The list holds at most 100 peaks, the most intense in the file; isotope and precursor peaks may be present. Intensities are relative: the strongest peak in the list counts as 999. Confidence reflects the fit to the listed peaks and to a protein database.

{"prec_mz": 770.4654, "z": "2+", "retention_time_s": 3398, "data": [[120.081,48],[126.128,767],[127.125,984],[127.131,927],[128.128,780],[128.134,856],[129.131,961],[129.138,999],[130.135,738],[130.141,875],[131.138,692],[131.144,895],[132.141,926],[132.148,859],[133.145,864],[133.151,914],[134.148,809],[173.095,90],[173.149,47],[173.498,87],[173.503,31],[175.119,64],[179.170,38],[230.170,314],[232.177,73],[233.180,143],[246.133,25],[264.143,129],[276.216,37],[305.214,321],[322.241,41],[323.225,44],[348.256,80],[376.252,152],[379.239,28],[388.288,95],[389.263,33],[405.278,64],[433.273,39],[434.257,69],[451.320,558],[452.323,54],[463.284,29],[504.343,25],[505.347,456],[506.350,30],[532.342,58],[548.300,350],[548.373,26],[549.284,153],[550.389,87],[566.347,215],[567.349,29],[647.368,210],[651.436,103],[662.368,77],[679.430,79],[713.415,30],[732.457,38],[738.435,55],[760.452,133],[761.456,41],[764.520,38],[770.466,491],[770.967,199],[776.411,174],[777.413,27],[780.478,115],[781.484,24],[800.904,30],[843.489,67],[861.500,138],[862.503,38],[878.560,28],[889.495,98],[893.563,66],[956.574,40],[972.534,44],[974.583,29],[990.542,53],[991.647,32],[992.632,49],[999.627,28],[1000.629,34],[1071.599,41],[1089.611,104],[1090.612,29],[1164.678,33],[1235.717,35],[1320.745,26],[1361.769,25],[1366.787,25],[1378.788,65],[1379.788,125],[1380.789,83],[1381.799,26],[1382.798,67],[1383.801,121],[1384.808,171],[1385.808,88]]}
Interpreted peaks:
mz,ion
451.320,y1 +K[TMTpro]
550.389,y2 +V
651.436,y3 +T
764.520,y4 +I
878.560,y5 +N
991.647,y6 +L
434.257,b1 +[TMTpro]-E
549.284,b2 +D
662.368,b3 +L
776.411,b4 +N
889.495,b5 +I
990.542,b6 +T
1089.611,b7 +V
972.534,b6-H2O
1071.599,b7-H2O
861.500,a5
770.466,precursor 2+
305.214,whole tag
126.128,reporter
127.125,reporter
127.131,reporter
128.128,reporter
128.134,reporter
129.131,reporter
129.138,reporter
130.135,reporter
130.141,reporter
131.138,reporter
131.144,reporter
132.141,reporter
132.148,reporter
133.145,reporter
133.151,reporter
134.148,reporter
452.323,y1 13C
770.967,precursor 2+ 13C
777.413,b4 13C
862.503,a5 13C
1090.612,b7 13C
Suggested sequence: [TMTpro]-EDLNITVK[TMTpro] (confident, 99%)
Modifications: a TMTpro tag on the N-terminus and a TMTpro tag on K8
Chemical formula: C56[13C]14H120N12[15N]4O21
Calculated monoisotopic mass: 1538.9165 Da
Precursor error: -0.2 ppm
Intensity explained: 77%
Bond coverage: 7 of 7
Source protein: Metalloendopeptidase OMA1, mitochondrial (Oma1, D3ZS74)
Position in protein: 470-477
Taxon: Rattus norvegicus

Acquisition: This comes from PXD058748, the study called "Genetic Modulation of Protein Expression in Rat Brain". Species of origin: Rattus norvegicus. Sample conditions: material: whole brain. The protease used was trypsin. The instrument in this experiment was Orbitrap Fusion; ions were fragmented by HCD.